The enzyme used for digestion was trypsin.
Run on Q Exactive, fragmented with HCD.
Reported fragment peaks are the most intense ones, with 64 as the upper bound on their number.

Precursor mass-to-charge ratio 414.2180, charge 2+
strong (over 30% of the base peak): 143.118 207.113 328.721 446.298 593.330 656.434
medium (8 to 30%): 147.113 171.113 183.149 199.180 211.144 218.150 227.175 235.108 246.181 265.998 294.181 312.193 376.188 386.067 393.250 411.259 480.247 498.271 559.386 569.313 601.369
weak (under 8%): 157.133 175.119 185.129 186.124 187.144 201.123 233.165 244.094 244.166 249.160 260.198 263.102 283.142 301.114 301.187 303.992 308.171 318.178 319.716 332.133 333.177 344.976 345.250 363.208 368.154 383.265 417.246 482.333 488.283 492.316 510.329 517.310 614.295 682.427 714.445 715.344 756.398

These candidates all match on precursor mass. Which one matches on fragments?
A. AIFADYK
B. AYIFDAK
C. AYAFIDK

Answer: B
Per candidate, the matched b and y ions number 3 for A, 7 for B and 4 for C.

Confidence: 0.99
Labelled peaks: 147.113 y1; 201.123 y2-NH3; 207.113 a2; 218.150 y2; 235.108 b2; 333.177 y3; 376.188 IFD internal; 480.247 y4; 593.330 y5; 756.398 y6